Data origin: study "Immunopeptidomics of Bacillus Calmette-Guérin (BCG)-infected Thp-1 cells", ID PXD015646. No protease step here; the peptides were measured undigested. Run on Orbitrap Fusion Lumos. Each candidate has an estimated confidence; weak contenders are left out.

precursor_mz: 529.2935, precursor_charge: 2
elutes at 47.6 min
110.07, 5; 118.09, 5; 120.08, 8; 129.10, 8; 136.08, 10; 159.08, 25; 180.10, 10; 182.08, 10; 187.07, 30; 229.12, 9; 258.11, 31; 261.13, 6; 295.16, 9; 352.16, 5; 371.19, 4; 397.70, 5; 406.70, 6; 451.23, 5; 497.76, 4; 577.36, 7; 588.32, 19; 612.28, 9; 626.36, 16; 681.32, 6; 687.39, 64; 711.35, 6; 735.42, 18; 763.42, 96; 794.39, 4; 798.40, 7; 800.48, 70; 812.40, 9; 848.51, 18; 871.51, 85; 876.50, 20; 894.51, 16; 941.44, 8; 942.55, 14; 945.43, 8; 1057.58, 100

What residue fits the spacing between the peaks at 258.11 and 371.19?
Taking the difference yields 113.08, in agreement with leucine or isoleucine (L/I), residue mass 113.08.

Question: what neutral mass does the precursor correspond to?
Mass (neutral) 1056.572 Da, computed as (m/z − 1.00728) × 2.

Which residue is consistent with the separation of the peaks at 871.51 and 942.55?
Difference 71.04, in line with alanine (A) (residue mass 71.04).

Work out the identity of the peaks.
182.08: y1; 295.16: y2; 588.32: y4; 687.39: y5; 800.48: y6; 871.51: y7; 942.55: y8; 187.07: b2; 258.11: b3; 371.19: b4; 626.36: b6; 763.42: b7; 876.50: b8; 159.08: a2; 735.42: a7; 848.51: a8; 1057.58: prec; 110.07: immonium H; 136.08: immonium Y

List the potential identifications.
{"DAALVRHLY": "high"}
Probable second peptide in the scan: LM[+15.9949]VDHVTEV [z=2] - 118.09: y1; 261.13: b2; 612.28: b5; 711.35: b6; 798.40: y7; 812.40: b7; 941.44: b8; 945.43: y8